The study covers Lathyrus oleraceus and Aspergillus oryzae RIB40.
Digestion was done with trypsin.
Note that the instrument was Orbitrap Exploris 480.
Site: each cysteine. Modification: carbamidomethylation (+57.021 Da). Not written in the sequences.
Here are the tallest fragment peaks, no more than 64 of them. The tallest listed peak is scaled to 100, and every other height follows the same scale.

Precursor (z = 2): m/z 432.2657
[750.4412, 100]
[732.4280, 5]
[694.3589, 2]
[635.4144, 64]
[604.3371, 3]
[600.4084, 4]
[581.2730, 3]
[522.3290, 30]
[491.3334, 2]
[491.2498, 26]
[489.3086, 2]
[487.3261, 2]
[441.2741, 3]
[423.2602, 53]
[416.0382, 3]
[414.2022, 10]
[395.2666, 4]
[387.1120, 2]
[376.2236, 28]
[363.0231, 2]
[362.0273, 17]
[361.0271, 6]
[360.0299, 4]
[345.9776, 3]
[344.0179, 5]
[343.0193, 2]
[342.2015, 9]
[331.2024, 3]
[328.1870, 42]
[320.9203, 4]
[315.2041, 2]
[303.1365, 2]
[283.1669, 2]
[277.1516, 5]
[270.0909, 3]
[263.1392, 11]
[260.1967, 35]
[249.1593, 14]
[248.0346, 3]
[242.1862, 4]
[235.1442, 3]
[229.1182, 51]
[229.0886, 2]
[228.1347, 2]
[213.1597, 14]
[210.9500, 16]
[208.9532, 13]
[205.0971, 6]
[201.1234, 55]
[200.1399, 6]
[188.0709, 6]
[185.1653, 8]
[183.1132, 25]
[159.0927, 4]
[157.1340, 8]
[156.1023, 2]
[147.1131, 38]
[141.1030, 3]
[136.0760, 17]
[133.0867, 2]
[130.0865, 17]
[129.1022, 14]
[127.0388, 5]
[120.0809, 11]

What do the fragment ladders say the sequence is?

From precursor m/z 432.2657 and charge 2+, the neutral mass comes to 862.517 Da.

Starting from water plus a proton (19.018), the y series reads from the C-terminus:
y1 147.1131: +128.0953 = K
y2 260.1967: +113.0836 = L/I
y3 423.2602: +163.0635 = Y
y4 522.3290: +99.0688 = V
y5 635.4144: +113.0854 = L/I
y6 750.4412: +115.0268 = D
Step from the last y ion to MH+: 113.08 = L/I

Start at 1.007 (a proton) and follow the b series from the N-terminus:
b2 229.1182: +228.1109 = possibly D + L/I, or E + V, or M + P (order not shown)
b3 342.2015: +113.0833 = L/I
b4 441.2741: +99.0726 = V
b5 604.3371: +163.0630 = Y
What is left from the last b ion to MH+ less water: 241.18 = possibly K + L/I (order not shown)

For the matched peptide, LDLVYIK, the calculated mass is 862.516 Da. The ladders do not distinguish L from I.

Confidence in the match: 99%
Interpreted peaks:
y1+ 147.1131
y2+ 260.1967
y3+ 423.2602
y4+ 522.3290
y5+ 635.4144
y6+ 750.4412
b2+ 229.1182
b3+ 342.2015
b4+ 441.2741
b5+ 604.3371
y1-H2O+ 129.1022
y1-NH3+ 130.0865
y2-H2O+ 242.1862
y6-H2O+ 732.4280
a2+ 201.1234
int LV-CO 185.1653
int LV 213.1597
int VY-CO 235.1442
int VY 263.1392
int DLV 328.1870
int LVY 376.2236
int LVYI 489.3086
int DLVY 491.2498
immonium Y 136.0760